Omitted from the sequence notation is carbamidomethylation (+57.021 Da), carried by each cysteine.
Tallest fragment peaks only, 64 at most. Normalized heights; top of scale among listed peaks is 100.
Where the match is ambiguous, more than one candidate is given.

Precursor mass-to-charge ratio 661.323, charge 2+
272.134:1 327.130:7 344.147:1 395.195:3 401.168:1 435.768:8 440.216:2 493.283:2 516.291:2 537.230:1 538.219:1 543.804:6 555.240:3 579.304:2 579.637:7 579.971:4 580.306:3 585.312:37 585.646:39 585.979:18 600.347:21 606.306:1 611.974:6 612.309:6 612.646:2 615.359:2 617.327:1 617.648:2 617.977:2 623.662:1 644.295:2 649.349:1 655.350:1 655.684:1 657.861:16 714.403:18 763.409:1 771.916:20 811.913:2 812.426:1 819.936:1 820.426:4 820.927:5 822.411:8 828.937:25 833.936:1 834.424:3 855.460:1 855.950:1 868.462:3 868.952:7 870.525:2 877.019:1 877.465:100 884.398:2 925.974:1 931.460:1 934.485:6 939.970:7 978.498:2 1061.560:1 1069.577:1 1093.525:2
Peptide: DLDGVGSDLQFR
Confidence in the match: 0.90
Modified residues: none
Monoisotopic mass: 1320.6310 Da
Bonds covered: 5 of 11
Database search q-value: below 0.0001
Protein: PmbA/tldD protein (MXAN_2518, Q1D9D6)
Position in protein: 418-429
Ion assignments: 344.147 -> b3, 401.168 -> b4, 644.295 -> b7, 822.411 -> y7, 978.498 -> y9, 1093.525 -> y10

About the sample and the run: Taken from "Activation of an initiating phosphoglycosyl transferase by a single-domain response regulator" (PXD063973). The biological source of the sample is Myxococcus xanthus DK 1622. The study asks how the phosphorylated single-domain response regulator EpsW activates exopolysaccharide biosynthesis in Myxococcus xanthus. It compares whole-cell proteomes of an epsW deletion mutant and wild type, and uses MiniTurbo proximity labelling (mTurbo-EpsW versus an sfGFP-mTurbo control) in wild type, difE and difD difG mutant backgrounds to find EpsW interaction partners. The sample: strain: DK1622 background; material: cells. The protease here was trypsin. Mass spectrometer: Orbitrap Exploris 480. Fragmentation method: HCD.